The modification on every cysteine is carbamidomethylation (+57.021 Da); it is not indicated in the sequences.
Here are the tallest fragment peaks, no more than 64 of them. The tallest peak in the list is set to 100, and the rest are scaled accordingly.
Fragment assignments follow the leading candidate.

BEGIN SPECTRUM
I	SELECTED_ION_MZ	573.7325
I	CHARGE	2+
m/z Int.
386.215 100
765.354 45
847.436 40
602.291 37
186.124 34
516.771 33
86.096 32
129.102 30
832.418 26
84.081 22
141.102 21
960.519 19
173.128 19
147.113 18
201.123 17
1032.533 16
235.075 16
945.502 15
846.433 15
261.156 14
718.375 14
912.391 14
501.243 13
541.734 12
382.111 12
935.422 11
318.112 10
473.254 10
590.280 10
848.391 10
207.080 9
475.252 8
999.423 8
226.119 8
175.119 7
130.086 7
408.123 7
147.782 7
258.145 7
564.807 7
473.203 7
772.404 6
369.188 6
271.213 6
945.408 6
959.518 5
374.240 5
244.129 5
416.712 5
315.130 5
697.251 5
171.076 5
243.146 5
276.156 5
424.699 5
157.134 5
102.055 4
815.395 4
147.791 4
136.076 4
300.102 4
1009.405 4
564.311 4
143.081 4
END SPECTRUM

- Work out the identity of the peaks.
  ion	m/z
Y immonium	136.076
b2-CH4SO	171.076
y1	175.119
a2	207.080
b2	235.075
b3-CH4SO	318.112
y3-NH3	369.188
b3	382.111
y3	386.215
y4	501.243
parent-CH4SO^2	541.734
y5	602.291
b6-CH4SO	697.251
y6	765.354
y7-CH4SO	848.391
y7	912.391
y8-CH4SO	935.422
y8	999.423

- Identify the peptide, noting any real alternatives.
  M(+15.99)SM(+15.99)YTDPNR
Est. probability: 99%

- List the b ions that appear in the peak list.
  b2 and b3.